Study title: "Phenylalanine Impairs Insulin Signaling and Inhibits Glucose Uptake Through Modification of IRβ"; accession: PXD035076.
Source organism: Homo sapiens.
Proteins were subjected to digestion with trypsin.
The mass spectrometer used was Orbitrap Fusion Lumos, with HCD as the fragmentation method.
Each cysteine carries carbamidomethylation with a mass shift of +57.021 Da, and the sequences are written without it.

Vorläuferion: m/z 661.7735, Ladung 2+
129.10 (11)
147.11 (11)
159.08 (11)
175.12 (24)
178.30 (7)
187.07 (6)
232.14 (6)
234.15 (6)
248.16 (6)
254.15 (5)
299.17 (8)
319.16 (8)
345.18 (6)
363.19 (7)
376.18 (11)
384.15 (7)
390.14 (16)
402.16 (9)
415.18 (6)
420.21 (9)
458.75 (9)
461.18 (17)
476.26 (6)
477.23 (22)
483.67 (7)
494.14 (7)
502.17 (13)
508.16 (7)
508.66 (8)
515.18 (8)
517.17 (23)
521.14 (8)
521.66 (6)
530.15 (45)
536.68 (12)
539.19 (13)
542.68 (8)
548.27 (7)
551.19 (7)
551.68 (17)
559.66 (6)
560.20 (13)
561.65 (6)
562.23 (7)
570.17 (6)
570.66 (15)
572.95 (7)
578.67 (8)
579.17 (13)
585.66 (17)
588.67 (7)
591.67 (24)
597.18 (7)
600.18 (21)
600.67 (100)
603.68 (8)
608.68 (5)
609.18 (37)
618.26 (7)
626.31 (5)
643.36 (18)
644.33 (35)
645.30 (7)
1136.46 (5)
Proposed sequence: DADSDENDKGEK
Conf.: 60%
Next best: other (prob. 40%)
Marked peaks:
129.10 (11) = y1-18
147.11 (11) = y1
159.08 (11) = a2
175.12 (24) = ?
178.30 (7) = ?
187.07 (6) = b2
232.14 (6) = ?
234.15 (6) = ?
248.16 (6) = ?
254.15 (5) = ?
299.17 (8) = ?
319.16 (8) = ?
345.18 (6) = ?
363.19 (7) = ?
376.18 (11) = ?
384.15 (7) = ?
390.14 (16) = ?
402.16 (9) = ?
415.18 (6) = ?
420.21 (9) = ?
458.75 (9) = ?
461.18 (17) = ?
476.26 (6) = ?
477.23 (22) = ?
483.67 (7) = ?
494.14 (7) = ?
502.17 (13) = ?
508.16 (7) = ?
508.66 (8) = ?
515.18 (8) = b10-18^2
517.17 (23) = ?
521.14 (8) = ?
521.66 (6) = ?
530.15 (45) = ?
536.68 (12) = ?
539.19 (13) = ?
542.68 (8) = ?
548.27 (7) = ?
551.19 (7) = ?
551.68 (17) = ?
559.66 (6) = ?
560.20 (13) = ?
561.65 (6) = ?
562.23 (7) = ?
570.17 (6) = ?
570.66 (15) = ?
572.95 (7) = ?
578.67 (8) = ?
579.17 (13) = ?
585.66 (17) = ?
588.67 (7) = ?
591.67 (24) = ?
597.18 (7) = ?
600.18 (21) = ?
600.67 (100) = ?
603.68 (8) = ?
608.68 (5) = ?
609.18 (37) = ?
618.26 (7) = ?
626.31 (5) = ?
643.36 (18) = ?
644.33 (35) = ?
645.30 (7) = ?
1136.46 (5) = y10